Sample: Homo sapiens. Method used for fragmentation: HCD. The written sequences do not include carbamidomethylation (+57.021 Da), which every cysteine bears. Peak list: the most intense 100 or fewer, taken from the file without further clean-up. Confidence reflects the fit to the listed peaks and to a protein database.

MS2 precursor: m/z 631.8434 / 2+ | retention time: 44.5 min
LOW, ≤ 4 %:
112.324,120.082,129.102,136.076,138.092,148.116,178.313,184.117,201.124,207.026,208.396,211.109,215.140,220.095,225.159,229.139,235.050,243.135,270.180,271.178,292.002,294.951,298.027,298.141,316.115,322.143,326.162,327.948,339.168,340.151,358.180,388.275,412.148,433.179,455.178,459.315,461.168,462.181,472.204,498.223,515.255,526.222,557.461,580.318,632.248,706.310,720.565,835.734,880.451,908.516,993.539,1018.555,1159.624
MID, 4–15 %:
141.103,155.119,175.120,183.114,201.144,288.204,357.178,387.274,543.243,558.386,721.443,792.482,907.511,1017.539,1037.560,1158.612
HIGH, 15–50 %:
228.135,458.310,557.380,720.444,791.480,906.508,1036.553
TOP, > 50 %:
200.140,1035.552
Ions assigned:
| m/z | ion |
|---|---|
| 175.120 | y(1) |
| 288.204 | y(2) |
| 387.274 | y(3) |
| 458.310 | y(4) |
| 557.380 | y(5) |
| 720.444 | y(6) |
| 791.480 | y(7) |
| 906.508 | y(8) |
| 1035.552 | y(9) |
| 228.135 | b(2) |
| 357.178 | b(3) |
| 472.204 | b(4) |
| 543.243 | b(5) |
| 706.310 | b(6) |
| 271.178 | y(2)-NH3 |
| 1017.539 | y(9)-H2O |
| 211.109 | b(2)-NH3 |
| 339.168 | b(3)-H2O |
| 340.151 | b(3)-NH3 |
| 455.178 | b(4)-NH3 |
| 526.222 | b(5)-NH3 |
| 200.140 | a(2) |
| 215.140 | int(IE-CO) |
| 243.135 | int(IE) |
| 270.180 | int(VAV) |
| 316.115 | int(EDA) |
| 136.076 | immonium Y |
| 201.144 | a(2) iso1 |
| 229.139 | b(2) iso1 |
| 358.180 | b(3) iso1 |
| 388.275 | y(3) iso1 |
| 459.315 | y(4) iso1 |
| 558.386 | y(5) iso1 |
| 721.443 | y(6) iso1 |
| 792.482 | y(7) iso1 |
| 907.511 | y(8) iso1 |
| 908.516 | y(8) iso2 |
| 1036.553 | y(9) iso1 |
| 1037.560 | y(9) iso2 |
Hits:
1) NIEDAYVAVIR | 0.99
Theoretical neutral mass: 1261.6667 Da; Mass error: +4.4 ppm; Intensity explained: 88%; Taxon: Homo sapiens; Measured neutral mass: 1261.672 Da